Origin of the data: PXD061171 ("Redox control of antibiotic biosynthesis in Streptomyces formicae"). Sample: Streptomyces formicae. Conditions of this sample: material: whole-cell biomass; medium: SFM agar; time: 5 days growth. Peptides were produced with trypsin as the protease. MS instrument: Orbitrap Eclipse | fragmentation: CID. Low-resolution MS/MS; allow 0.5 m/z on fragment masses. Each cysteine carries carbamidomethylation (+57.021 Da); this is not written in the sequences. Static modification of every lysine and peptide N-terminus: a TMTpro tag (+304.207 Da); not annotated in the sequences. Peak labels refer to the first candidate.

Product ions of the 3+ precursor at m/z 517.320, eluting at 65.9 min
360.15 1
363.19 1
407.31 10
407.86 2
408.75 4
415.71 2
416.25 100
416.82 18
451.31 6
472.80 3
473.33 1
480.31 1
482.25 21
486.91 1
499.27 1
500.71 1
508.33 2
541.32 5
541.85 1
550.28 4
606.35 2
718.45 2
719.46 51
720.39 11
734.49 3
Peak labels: 416.25 [y5^2]; 719.46 [b4]; 720.39 [b4 M+1]; 407.31 [y5-18^2]; 451.31 [y1]; 541.32 [b8-18^2]; 408.75 [b5^2]; 734.49 [y4]; 472.80 [y6^2]; 606.35 [b3]
Peptide call: DSVLPPSVK, firm, 99%
Calculated mass: 1548.9372 Da; Matched intensity: 77%; Bond coverage: 4 of 8; Neutral mass: 1548.938 Da